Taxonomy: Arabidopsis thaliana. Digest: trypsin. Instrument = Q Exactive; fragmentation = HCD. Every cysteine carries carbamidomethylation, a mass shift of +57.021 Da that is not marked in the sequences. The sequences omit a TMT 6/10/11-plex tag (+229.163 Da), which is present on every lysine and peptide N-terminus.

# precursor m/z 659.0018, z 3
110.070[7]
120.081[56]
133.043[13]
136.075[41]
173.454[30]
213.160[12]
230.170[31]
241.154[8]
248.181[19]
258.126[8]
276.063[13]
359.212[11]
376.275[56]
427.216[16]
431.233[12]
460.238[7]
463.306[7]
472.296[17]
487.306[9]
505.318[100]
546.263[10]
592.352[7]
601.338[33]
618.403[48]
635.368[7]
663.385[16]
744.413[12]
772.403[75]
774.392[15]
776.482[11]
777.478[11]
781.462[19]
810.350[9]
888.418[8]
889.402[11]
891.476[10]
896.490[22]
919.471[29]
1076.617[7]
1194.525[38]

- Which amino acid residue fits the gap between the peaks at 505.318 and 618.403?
  The interval measures 113.085 and matches leucine or isoleucine (L/I), residue mass 113.084.

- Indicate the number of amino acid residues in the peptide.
  The peptide has 12 residues.

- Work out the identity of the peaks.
  376.275  y1
505.318  y2
618.403  y3
781.462  y4
896.490  y5
359.212  b1
472.296  b2
601.338  b3
772.403  b5
919.471  b6
1194.525  b8
487.306  y2-H2O
891.476  a6
276.063  internal CD
120.081  Imm-F
133.043  Imm-C(cam)
136.075  Imm-Y
230.170  tag ion

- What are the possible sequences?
  EIEGNFCDYIEK (almost certain, 99%)

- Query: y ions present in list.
  y1, y2, y3, y4 and y5.

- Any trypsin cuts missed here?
  No.

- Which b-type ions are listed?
  b1, b2, b3, b5, b6 and b8.